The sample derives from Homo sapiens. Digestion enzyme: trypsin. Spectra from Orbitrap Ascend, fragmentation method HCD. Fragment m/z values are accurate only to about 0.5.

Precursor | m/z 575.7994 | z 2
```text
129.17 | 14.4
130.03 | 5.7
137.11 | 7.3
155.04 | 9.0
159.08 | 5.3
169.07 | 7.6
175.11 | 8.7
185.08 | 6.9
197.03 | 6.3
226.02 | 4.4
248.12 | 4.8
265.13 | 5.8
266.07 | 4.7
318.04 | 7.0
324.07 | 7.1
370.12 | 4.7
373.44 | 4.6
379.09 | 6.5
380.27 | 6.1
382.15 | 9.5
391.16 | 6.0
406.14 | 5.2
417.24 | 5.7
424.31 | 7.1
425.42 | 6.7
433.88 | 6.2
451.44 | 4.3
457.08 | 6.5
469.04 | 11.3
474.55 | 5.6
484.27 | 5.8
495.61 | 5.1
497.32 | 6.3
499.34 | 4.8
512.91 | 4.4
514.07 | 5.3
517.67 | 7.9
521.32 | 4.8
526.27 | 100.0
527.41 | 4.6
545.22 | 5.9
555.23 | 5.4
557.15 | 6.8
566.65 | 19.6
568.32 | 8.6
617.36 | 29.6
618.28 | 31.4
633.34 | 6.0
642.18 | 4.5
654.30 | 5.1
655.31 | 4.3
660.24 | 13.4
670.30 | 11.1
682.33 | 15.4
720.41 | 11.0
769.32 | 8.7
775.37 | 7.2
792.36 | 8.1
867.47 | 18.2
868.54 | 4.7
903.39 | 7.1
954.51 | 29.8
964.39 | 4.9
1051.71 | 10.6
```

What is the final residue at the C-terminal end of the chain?
Lysine (K)

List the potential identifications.
VPSGQNADVQK(+8.01)
Conf.: high
Could also be: none in contention

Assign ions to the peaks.
155.04 y1 | 382.15 y3 | 497.32 y4 | 568.32 y5 | 682.33 y6 | 867.47 y8 | 954.51 y9 | 1051.71 y10 | 526.27 y10^2 | 197.03 b2 | 654.30 b7 | 769.32 b8 | 137.11 y1-18 | 265.13 y2-18 | 792.36 y7-18 | 169.07 a2 | 555.23 a6 | 469.04 b5 or y9-18^2 | 566.65 p-18^2

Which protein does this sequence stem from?
N-alpha-acetyltransferase 50 (NAA50, Q9GZZ1), residues 156 to 166.

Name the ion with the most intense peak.
Peak m/z 526.27 -> y10^2: the last 10 residues (PSGQNADVQK), charge 2+.

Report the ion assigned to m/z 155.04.
The identity of the m/z 155.04 peak is y1: the last residue (K), charge 1+.

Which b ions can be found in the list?
b2, b7 and b8.